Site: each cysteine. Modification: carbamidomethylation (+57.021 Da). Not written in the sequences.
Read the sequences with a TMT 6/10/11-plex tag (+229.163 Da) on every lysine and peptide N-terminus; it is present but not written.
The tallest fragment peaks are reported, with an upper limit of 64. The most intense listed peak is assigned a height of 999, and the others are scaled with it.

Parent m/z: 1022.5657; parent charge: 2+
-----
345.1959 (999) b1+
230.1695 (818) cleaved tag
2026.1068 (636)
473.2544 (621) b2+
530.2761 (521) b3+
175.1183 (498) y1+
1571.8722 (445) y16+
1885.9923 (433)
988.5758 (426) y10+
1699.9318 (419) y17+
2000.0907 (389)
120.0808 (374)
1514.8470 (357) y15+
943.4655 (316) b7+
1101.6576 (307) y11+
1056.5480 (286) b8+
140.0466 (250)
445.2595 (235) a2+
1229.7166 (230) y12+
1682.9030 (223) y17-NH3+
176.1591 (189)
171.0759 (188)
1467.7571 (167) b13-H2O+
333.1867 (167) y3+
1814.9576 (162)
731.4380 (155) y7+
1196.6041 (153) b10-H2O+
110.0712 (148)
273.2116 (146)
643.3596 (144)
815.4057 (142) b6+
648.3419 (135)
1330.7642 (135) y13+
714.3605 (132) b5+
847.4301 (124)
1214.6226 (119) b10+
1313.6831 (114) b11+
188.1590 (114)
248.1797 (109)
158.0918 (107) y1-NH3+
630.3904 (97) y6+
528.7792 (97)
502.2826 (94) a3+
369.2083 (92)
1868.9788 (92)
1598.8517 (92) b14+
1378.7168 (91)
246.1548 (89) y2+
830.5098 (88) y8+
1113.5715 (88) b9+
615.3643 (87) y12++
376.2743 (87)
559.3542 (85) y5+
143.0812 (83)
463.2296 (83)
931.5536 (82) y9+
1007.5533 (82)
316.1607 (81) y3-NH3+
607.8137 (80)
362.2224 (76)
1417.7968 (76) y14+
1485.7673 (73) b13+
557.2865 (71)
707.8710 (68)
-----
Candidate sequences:
1) DQGPSTQLGTVTALLSAR 99%
Mods: only the fixed ones
Error: +0.3 ppm
Share of listed intensity explained: 67%
Backbone bonds with an ion: 17 of 17
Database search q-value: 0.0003
Protein's organism: Nematostella vectensis
Precursor neutral mass: 2043.117 Da

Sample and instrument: Organism of origin: Nematostella vectensis. Recorded for this sample: material: decellularized mesoglea (extracellular matrix). The proteins had been digested by trypsin. Instrument | Q Exactive.